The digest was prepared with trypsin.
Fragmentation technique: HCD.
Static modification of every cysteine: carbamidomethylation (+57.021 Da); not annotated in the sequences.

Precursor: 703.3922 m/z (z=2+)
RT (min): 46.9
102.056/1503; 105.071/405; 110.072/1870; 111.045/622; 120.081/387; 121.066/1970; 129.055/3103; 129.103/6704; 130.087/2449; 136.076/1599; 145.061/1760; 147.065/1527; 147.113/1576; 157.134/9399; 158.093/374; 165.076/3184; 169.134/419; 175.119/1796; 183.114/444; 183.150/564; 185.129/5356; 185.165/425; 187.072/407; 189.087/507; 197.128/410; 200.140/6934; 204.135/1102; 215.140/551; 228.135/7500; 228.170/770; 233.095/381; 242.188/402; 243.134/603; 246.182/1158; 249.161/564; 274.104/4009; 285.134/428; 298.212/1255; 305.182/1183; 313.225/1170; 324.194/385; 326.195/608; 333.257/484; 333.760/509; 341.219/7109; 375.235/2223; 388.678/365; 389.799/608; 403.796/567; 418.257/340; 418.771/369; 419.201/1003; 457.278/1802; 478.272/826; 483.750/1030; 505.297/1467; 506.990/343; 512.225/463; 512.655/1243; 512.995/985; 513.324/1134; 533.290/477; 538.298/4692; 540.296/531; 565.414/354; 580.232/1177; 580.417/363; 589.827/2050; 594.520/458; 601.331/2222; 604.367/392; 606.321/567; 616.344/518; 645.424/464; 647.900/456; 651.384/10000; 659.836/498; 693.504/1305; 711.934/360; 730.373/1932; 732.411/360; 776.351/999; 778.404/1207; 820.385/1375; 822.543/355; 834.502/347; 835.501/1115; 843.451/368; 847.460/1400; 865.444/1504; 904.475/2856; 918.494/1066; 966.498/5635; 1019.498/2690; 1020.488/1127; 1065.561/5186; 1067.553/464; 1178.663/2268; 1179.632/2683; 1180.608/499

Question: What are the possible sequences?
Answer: {"NLLVTSGKDTMVK": "almost certain, 99%"}

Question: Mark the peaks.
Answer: {"b2": 228.135, "b3": 341.219, "a2": 200.140, "y1-18": 129.103, "y9": 966.498, "y10": 1065.561, "y1-17": 130.087, "y11": 1178.663, "y11^2": 589.827, "y1": 147.113, "y8": 865.444, "y7": 778.404, "a3": 313.225, "y2": 246.182, "y9^2": 483.750, "y4": 478.272, "y2-18": 228.170, "y10^2": 533.290, "b3-17": 324.194}